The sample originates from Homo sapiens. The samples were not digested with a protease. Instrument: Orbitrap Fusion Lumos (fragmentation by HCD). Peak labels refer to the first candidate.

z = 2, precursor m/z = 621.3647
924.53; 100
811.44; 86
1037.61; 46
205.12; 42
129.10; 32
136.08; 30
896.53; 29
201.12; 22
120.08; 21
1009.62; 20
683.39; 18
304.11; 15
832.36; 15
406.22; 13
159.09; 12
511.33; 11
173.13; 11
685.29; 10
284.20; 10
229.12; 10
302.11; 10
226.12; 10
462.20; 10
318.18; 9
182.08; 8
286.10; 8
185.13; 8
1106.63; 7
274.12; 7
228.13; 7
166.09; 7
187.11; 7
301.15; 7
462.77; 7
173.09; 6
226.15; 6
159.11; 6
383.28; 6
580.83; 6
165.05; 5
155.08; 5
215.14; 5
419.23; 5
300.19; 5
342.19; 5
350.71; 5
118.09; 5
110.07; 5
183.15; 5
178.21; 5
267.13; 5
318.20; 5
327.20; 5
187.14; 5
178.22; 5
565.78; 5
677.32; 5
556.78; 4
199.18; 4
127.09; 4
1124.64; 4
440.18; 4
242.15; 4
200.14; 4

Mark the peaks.
118.09 (y1 +V); 205.12 (y2 +S); 318.20 (y3 +L); 383.28 (b3 +RLI); 511.33 (b4 +Q); 683.39 (b6 +GD); 342.19 (b6++); 811.44 (b7 +Q); 406.22 (b7++); 924.53 (b8 +I); 462.77 (b8++); 1037.61 (b9 +L); 1124.64 (b10 +S); 187.11 (y2-H2O); 300.19 (y3-H2O); 1106.63 (b10-H2O); 896.53 (a8); 1009.62 (a9); 173.13 (internal LS-CO); 201.12 (internal LS); 242.15 (internal IQ)

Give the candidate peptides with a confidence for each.
RLIQGDQILSV
Est. probability: 0.99